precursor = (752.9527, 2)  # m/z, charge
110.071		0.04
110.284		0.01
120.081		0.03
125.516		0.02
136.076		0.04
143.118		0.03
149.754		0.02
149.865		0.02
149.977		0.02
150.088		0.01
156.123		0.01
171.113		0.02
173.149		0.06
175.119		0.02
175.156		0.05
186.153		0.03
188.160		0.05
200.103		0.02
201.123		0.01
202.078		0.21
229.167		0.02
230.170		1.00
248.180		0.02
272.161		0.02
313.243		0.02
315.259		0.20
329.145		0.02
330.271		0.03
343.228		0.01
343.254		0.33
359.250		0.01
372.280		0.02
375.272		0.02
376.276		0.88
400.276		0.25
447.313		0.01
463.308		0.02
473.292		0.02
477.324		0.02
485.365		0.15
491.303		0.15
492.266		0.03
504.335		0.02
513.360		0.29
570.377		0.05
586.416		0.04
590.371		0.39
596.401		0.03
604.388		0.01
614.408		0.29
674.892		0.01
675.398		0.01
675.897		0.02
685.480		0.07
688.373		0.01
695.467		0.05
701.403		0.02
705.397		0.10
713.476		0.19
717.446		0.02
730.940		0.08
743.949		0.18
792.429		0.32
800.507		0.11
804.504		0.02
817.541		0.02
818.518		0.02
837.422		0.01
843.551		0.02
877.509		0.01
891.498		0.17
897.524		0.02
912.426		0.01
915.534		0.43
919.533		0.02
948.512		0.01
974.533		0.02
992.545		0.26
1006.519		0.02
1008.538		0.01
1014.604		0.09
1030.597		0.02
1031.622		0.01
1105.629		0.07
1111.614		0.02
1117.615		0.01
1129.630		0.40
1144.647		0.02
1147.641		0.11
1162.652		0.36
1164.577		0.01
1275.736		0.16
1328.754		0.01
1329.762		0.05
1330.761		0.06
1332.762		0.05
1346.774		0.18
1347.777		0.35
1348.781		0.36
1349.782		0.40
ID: [+229.1629]-LGLTVSDVDK[+229.1629], probability 99%
Mods: a TMT 6/10/11-plex tag on the N-terminus and a TMT 6/10/11-plex tag on K10
Formula: C61[13C]8H119N13[15N]2O21
Error: -0.4 ppm
Bonds covered: 9 of 9
Fragment matches:
  143.118 internal-GL-CO
  171.113 internal-GL
  201.123 internal-TV
  230.170 tag ion
  272.161 internal-GLT
  315.259 a1
  343.254 b1
  359.250 y1-NH3
  372.280 a2
  376.276 y1
  400.276 b2
  473.292 y2-H2O
  485.365 a3
  491.303 y2
  513.360 b3
  586.416 a4
  590.371 y3
  596.401 b4-H2O
  614.408 b4
  685.480 a5
  688.373 y4-NH3
  695.467 b5-H2O
  705.397 y4
  713.476 b5
  743.949 parent-H2O^2
  792.429 y5
  800.507 b6
  891.498 y6
  897.524 b7-H2O
  915.534 b7
  974.533 y7-H2O
  992.545 y7
  1014.604 b8
  1105.629 y8
  1111.614 b9-H2O
  1129.630 b9
  1144.647 y9-H2O
  1162.652 y9

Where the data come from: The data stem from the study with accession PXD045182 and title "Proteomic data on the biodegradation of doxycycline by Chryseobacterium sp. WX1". Source organism: Chryseobacterium sp. P567. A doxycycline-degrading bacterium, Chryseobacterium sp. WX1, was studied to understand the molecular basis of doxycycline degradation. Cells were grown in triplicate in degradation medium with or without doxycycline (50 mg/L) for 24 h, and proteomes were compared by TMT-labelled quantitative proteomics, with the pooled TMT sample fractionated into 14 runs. Experimental condition: strain: WX1; material: cells; time: 24 h; medium: doxycycline degradation medium. For digestion, trypsin was used. Data were collected with HCD fragmentation on Orbitrap Exploris 480.